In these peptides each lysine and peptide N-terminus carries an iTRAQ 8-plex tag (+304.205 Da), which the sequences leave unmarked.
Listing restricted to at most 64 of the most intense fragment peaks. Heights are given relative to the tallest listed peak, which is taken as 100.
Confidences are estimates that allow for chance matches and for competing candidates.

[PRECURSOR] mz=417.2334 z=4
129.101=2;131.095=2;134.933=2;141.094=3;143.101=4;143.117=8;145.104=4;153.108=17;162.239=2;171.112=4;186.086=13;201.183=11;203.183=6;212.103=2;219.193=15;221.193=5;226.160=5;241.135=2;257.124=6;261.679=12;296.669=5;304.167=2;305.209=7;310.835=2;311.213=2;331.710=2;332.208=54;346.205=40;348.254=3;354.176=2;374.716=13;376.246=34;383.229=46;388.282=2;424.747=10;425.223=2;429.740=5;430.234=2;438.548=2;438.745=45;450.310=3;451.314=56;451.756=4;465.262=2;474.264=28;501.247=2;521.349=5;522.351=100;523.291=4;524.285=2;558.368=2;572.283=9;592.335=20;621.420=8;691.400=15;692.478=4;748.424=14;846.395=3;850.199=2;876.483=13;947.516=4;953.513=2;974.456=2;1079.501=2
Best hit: AFS[Phospho]VGQAVAK
ID confidence: confident
Alternative assignments: none found
Molecular formula: C58[13C]14H121N18[15N]2O22P
Calculated mass: 1664.9112 Da
Error: -4.0 ppm
Protein match: Carbamoyl-phosphate synthase (glutamine-hydrolyzing) (PTTT1_LOCUS19455, A0A8J9TBH4)
Location: 839-848
Measured neutral mass: 1664.904 Da
Ions assigned:
ion	m/z
y1	451.314
y1^2	226.160
y2	522.351
y2^2	261.679
y3	621.420
y3^2	311.213
b1	376.246
b5	846.395
b6	974.456
b3-H3PO4	592.335
b4-H3PO4	691.400
b5-H3PO4	748.424
b6-H3PO4	876.483
b7-H3PO4	947.516
a1	348.254
int(AV-CO)	143.117
int(AV)	171.112
int(GQ)	186.086
int(GQA)	257.124
cleaved tag	305.209

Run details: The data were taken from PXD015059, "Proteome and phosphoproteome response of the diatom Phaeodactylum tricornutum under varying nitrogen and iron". Sample: Phaeodactylum tricornutum. Recorded for this sample: material: cells. Proteins were proteolysed with trypsin. Spectra were acquired on LTQ Orbitrap Velos.